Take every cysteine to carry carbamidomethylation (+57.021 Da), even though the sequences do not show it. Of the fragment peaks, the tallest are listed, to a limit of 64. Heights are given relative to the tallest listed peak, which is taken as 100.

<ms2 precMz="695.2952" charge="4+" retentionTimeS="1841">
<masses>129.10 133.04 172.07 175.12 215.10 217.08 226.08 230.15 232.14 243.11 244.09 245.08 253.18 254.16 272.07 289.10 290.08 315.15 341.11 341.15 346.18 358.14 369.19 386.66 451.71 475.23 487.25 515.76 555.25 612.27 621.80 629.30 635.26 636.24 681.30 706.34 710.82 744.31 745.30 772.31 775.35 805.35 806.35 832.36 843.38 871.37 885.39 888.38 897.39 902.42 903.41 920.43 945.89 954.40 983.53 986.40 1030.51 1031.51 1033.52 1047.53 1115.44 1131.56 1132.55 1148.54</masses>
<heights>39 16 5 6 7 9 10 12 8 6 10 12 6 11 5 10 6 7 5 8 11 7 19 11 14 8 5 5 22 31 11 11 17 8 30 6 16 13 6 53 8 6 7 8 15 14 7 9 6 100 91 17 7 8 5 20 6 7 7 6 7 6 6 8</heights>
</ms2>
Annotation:
ion	m/z
y1	175.12
y2	232.14
y3	346.18
y4	475.23
y5	635.26
y8	902.42
y8²⁺	451.71
y9	1030.51
y9²⁺	515.76
y10	1131.56
y12²⁺	710.82
y13²⁺	775.35
y14²⁺	832.36
y16²⁺	954.40
b2	254.16
b3	369.19
b5	555.25
b6	612.27
b7	772.31
b7²⁺	386.66
b8	871.37
b9	986.40
b10	1115.44
y8-NH3	885.39
y11-H2O²⁺	621.80
y15-NH3²⁺	888.38
y16-NH3²⁺	945.89
a7	744.31
a8	843.38
internal-NG	172.07
internal-VD	215.10
internal-DE-CO	217.08
internal-EN-H2O	226.08
internal-TK	230.15
internal-EN	244.09
internal-DE	245.08
internal-EC-H2O	272.07
internal-EC	290.08
imm(C(cam))	133.04
y9+i	1031.51
y10+i	1132.55
Candidates, best first: {"RPDGEGCVDENECQ[+0.9840]TKPGICENGR": "98%"}
Calculated monoisotopic mass: 2777.1439 Da | Source protein: Fibrillin-1 (FBN1, P35555) | Residues: 2283-2306 | Protein's organism: Homo sapiens | Neutral mass: 2777.152 Da | Order taken from the database: R1-P2, G4-E5, C13-Q14, P17-I19

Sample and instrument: Species sampled: Homo sapiens. The sample: clinical group: histologically normal; time: fetal; material: liver; extract: basic reversed-phase peptide fractionation; method: basic reversed-phase fractionation, LTQ Orbitrap Elite; fraction: 19. The protease here was trypsin. The data were collected using HCD fragmentation.